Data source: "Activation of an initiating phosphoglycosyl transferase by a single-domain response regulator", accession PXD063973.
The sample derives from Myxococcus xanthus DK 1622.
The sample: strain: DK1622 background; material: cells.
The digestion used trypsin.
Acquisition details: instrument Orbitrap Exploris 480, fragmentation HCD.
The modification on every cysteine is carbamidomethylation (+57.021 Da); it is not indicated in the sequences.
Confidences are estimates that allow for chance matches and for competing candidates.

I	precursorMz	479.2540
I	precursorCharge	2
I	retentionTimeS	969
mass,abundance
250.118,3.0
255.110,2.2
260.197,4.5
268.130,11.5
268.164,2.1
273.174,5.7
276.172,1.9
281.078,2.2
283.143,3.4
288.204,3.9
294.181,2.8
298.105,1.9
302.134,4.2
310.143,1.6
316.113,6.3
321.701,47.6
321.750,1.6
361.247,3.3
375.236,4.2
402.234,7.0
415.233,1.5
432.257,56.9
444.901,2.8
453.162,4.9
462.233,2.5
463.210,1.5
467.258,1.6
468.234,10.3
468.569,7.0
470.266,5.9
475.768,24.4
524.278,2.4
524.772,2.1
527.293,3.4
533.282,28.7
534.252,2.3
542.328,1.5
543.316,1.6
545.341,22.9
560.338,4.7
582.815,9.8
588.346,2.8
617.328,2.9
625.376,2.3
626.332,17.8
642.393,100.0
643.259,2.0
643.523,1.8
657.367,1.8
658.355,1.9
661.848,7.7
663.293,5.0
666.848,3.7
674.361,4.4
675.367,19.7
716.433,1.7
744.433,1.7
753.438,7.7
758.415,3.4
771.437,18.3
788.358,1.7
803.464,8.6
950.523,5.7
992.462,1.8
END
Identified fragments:
288.204 y2
375.236 y3
432.257 y4
545.341 y5
273.174 y5^2
642.393 y6
321.701 y6^2
771.437 y7
316.113 b3
415.233 y4-NH3
298.105 b3-H2O
268.164 PIG internal
First choice: GEEPIGSLR
Estimated probability: 99%
Modified residues: none; Chemical formula: C40H68N12O15; Calculated monoisotopic mass: 956.4927 Da; Mass error: +0.8 ppm; Share of listed intensity explained: 50%; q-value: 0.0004; From protein: 2-oxoisovalerate dehydrogenase subunit alpha (MXAN_4564, Q1D3P1); Organism: Myxococcus xanthus; Neutral mass: 956.493 Da